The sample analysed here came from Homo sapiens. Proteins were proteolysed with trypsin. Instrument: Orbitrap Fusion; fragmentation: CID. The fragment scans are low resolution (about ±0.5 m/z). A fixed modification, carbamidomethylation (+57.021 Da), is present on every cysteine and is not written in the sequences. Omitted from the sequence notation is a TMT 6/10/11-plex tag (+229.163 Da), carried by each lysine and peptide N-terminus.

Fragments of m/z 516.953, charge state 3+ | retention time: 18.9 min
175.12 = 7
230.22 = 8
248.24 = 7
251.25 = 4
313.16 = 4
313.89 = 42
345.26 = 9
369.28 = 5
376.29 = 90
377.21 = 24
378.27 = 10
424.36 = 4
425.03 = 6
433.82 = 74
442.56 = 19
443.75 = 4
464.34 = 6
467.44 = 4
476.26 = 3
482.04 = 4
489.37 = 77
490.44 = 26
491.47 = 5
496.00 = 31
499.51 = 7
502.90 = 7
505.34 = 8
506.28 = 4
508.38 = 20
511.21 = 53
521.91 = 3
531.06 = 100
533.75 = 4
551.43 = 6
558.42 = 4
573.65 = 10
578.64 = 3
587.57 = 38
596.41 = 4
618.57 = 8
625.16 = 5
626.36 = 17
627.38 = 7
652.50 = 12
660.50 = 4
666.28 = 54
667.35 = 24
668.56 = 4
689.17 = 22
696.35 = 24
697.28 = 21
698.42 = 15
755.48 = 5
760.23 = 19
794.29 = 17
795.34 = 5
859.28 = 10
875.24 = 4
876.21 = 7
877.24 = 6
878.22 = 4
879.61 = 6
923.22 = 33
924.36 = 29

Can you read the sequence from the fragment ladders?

The precursor is at m/z 516.953, its charge is 3+, and its neutral mass is 1547.837 Da.

The y ions, taken from the C-terminus, build up from water plus a proton (19.018):
y1 376.29: +357.27 = K(+229.16)
y2 489.37: +113.08 = L/I
y3 626.36: +136.99 = H
y4 755.48: +129.12 = E
How far from the last y ion to MH+? 793.36 = residues not identified by this step

Beginning at a proton (1.007), read the b ions from the N-terminus:
b2 464.34: +463.33 = a gap that could be A + Y, or F + S, or H + P, or M(+15.99) + S, after taking off the terminal +229.16
b3 551.43: +87.09 = S
b4 666.28: +114.85 = D
b5 794.29: +128.01 = Q
b6 923.22: +128.93 = E
Beyond the last b ion, up to the whole peptide (MH+, less water): 607.61 = residues not identified by this step

The steps fix (463.33 Da)SDQEHLK, where a mass stands for residues that they leave open. Leu and Ile weigh the same, so both are written L.

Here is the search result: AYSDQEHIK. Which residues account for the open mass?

463.33 Da is (+229.16)-AY, whose residues add up to 463.263.
Its calculated mass is 1547.835 Da, and the precursor gives 1547.837.

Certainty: 99%
Fragment annotation: 313.89 (y3++), 376.29 (y1+), 377.21 (y1+ M+1), 442.56 (y5++), 464.34 (b2+), 489.37 (y2+), 490.44 (y2+ M+1), 511.21 (precursor-H2O+++), 531.06 (b7++), 551.43 (b3+), 587.57 (b8++), 626.36 (y3+), 627.38 (y3+ M+1), 666.28 (b4+), 667.35 (b4+ M+1), 755.48 (y4+), 794.29 (b5+), 795.34 (b5+ M+1), 923.22 (b6+)